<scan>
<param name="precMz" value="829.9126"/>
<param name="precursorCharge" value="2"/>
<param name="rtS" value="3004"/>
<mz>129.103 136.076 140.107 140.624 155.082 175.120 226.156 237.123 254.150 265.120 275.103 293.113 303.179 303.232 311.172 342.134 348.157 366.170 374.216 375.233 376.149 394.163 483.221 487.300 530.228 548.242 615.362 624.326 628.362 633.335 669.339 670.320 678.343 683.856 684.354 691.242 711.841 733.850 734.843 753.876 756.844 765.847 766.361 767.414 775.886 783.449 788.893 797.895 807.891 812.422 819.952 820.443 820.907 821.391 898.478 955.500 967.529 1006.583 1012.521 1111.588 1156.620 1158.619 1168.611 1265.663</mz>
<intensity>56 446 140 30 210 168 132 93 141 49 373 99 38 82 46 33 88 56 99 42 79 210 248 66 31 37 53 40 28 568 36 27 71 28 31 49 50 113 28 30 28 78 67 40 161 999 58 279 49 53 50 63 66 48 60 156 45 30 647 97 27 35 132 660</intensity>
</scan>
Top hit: (+42.01)-SYTPGVGGDPAQLAQR, confident, 99%
Mods: acetylation on the N-terminus
Intensity explained: 73%
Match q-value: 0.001
Stretches of unproven order: S1-Y2, P10-A11
What each peak is:
175.120: y1+
303.179: y2+
374.216: y3+
487.300: y4+
615.362: y5+
783.449: y7+
898.478: y8+
955.500: y9+
1012.521: y10+
1111.588: y11+
1168.611: y12+
1265.663: y13+
633.335: y13++
683.856: y14++
293.113: b2+
394.163: b3+
548.242: b5+
624.326: y13-H2O++
275.103: b2-H2O+
376.149: b3-H2O+
530.228: b5-H2O+
265.120: a2+
366.170: a3+
820.907: precursor-H2O++
155.082: int. PG
254.150: int. PGV
311.172: int. PGVG
483.221: int. PGVGGD
136.076: Imm-Y
684.354: y14++ isotope

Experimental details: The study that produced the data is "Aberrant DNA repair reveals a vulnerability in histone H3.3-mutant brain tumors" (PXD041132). The sample comes from Homo sapiens. Sample conditions: strain: U2OS; material: cells (histone gel bands from total extract). The digest was prepared with trypsin. Acquisition: HCD on Q Exactive HF.